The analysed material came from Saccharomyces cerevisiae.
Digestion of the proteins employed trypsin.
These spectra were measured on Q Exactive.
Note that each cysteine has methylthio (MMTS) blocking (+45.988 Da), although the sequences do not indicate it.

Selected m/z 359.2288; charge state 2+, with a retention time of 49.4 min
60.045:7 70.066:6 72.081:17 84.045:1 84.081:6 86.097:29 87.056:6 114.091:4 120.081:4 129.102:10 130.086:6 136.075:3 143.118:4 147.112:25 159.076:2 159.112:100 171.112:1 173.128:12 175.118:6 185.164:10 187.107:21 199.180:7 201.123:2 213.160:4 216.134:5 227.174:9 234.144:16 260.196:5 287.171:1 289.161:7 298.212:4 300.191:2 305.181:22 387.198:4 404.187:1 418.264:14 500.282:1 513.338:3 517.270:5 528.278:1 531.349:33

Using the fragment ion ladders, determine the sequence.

The neutral mass of the precursor (m/z 359.2288, 2+) is 716.443 Da.

Reading the y ions from the C-terminus, with water plus a proton (19.018) as the start:
y1 147.112: +128.094 = K
y2 234.144: +87.032 = S
y3 305.181: +71.037 = A
y4 418.264: +113.083 = L/I
y5 531.349: +113.085 = L/I
From the last y ion to the whole peptide (MH+): 186.10 = possibly S + V

The b ions, taken from the N-terminus, build up from a proton (1.007):
b2 187.107: +186.100 = possibly S + V
b3 300.191: +113.084 = L/I

So far the sequence reads {186.100}LLASK, with masses in place of the unread parts. Mass does not tell L from I, so L stands for either.

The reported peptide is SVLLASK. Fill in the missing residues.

SV accounts for the 186.100 gap (calc. 186.100).
Peptide mass: 716.443 Da (calculated).

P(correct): 99%
Peak assignments: 60.05 a1, 72.08 imm V, 84.08 imm K-17, 86.10 imm L/I, 129.10 y1-18, 130.09 y1-17, 147.11 y1, 159.08 AS internal, 159.11 a2, 185.16 VL-28 internal, 187.11 b2, 199.18 LL-28 internal, 201.12 y4-17^2, 213.16 VL internal, 216.13 y2-18, 227.17 LL internal, 234.14 y2, 287.17 y3-18, 298.21 LLA internal, 300.19 b3, 305.18 y3, 418.26 y4, 513.34 y5-18, 531.35 y5